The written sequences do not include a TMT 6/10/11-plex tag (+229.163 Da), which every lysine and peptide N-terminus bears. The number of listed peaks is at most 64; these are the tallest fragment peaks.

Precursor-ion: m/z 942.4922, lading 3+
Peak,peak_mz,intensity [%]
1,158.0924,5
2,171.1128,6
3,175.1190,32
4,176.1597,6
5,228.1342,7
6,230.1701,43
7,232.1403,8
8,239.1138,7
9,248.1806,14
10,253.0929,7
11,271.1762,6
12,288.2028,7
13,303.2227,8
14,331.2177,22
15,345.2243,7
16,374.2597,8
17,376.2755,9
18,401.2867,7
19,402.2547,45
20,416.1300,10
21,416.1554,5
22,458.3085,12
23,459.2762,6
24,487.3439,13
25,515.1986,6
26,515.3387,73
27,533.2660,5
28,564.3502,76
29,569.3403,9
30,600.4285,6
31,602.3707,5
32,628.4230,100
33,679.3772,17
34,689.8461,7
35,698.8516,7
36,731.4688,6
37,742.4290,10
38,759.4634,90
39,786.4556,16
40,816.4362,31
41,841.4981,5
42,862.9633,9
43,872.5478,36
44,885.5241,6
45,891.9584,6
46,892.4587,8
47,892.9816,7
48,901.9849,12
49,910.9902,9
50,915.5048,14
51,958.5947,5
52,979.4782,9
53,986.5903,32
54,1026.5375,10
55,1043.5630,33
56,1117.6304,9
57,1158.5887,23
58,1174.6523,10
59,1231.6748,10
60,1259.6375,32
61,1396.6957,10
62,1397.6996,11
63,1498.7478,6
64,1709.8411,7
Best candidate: TAILMLNMGGPTHTDQVHDYLLR
Confidence: very strong, 99%
Elemental formula: C121[13C]4H202N33[15N]O36S2 | Precursor error: -0.7 ppm | Explained intensity: 82% | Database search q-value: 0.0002
Annotated peaks:
ion	m/z
b4	628.4230
b5	759.4634
y4	564.3502
b3	515.3387
b2	402.2547
intact tag	230.1701
b6	872.5478
y8	1043.5630
y1	175.1190
b7	986.5903
y10	1259.6375
y6	816.4362
y9	1158.5887
b1	331.2177
y5	679.3772
y7	915.5048
a3	487.3439
y11 isotope	1397.6996
b10	1231.6748
b9	1174.6523
y11	1396.6957
y8-NH3	1026.5375
b8	1117.6304
a1	303.2227
b15^2+ isotope	892.4587
a2	374.2597
internal TH	239.1138
internal HD	253.0929
y2	288.2028
y11-H2O^2+	689.8461
internal LN	228.1342
y3	401.2867
y11^2+	698.8516
a5	731.4688
b15^2+	891.9584
y2-NH3	271.1762
a4	600.4285
a7	958.5947
y1-NH3	158.0924
internal HDY	416.1554

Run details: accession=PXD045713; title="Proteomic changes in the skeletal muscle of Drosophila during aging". The biological material was derived from Drosophila melanogaster. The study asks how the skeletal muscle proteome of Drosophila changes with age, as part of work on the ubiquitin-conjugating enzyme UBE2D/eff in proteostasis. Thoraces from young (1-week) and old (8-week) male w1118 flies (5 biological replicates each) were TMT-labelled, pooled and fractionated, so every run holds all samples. Sample conditions: run type: fraction series; strain: w1118; material: thorax (skeletal muscle), male; mixed conditions: age 1 week and 8 weeks; fraction: 14. The digest was prepared with trypsin. The mass spectrometer used was Orbitrap Fusion, with HCD as the fragmentation method.